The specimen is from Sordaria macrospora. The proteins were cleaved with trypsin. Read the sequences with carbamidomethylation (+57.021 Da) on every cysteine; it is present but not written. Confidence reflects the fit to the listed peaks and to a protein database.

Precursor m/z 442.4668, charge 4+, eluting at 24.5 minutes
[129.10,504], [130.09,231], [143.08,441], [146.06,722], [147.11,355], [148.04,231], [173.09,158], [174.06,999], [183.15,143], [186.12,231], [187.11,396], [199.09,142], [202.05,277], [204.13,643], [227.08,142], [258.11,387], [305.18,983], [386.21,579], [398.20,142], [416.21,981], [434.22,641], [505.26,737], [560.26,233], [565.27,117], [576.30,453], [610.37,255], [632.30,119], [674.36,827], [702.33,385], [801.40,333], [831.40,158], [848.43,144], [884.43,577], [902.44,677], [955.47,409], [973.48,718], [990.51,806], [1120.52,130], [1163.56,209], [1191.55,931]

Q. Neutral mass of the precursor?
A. First m/z − 1.00728, then × 4: 1765.838 Da.

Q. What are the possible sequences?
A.
1. AADVAHHVTAW(+31.99)AAETGK [90%]

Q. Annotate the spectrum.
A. 305.18 is y3 | 416.21 is y4-H2O | 1191.55 is b11 | 505.26 is y5 | 973.48 is b10 | 902.44 is b9 | 204.13 is y2 | 434.22 is y4 | 884.43 is b9-H2O | 129.10 is y1-H2O | 576.30 is y6 | 143.08 is b2 | 955.47 is b10-H2O | 187.11 is y2-NH3 | 258.11 is b3 | 702.33 is b7 | 147.11 is y1 | 801.40 is b8 | 186.12 is y2-H2O | 130.09 is y1-NH3 | 1163.56 is a11 | 173.09 is internal TA | 565.27 is b6

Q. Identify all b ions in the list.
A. b2, b3, b6, b7, b8, b9, b10 and b11.